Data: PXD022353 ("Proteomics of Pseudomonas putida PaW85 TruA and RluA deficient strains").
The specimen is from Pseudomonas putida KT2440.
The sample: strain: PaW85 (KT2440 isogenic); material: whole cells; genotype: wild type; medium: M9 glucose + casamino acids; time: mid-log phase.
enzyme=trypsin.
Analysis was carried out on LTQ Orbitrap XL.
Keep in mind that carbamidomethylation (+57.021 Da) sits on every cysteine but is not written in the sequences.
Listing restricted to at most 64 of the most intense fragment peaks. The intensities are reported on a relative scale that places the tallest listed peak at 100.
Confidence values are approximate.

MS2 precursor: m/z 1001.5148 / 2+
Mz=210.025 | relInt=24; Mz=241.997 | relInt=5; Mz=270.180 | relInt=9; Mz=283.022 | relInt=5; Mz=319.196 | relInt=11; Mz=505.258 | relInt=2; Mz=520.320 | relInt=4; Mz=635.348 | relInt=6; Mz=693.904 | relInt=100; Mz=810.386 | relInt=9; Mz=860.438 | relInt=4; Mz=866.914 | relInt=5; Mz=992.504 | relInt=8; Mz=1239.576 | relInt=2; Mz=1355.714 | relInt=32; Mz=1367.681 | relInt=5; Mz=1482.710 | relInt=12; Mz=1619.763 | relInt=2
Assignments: y_3 +ATK = 319.20, y_5 +AD = 505.26, y_9 = 860.44, y_12 +DTY = 1239.58, y_13 +K = 1367.68, y_14 +D = 1482.71, y_15 +H = 1619.76, y_15(2+) = 810.39, y_16(2+) +L = 866.91, b_3 +VAV = 270.18, b_5 +LH = 520.32, b_6 +D = 635.35, precursor-H2O(2+) = 992.50
Candidates:
- VAVLHDKDTYGQGLADATK	0.90
Chemical formula: C87H140N24O30
Source protein: Branched-chain amino acid ABC transporter, periplasmic amino acid-binding protein (BraC-like) (PP_4867, Q88DF8)
Position in protein: 168-186
Organism: Pseudomonas putida
Precursor neutral mass: 2001.015 Da
Order not shown by the fragments: V1-V3, D8-Y10, G11-L14, A15-D16, A17-K19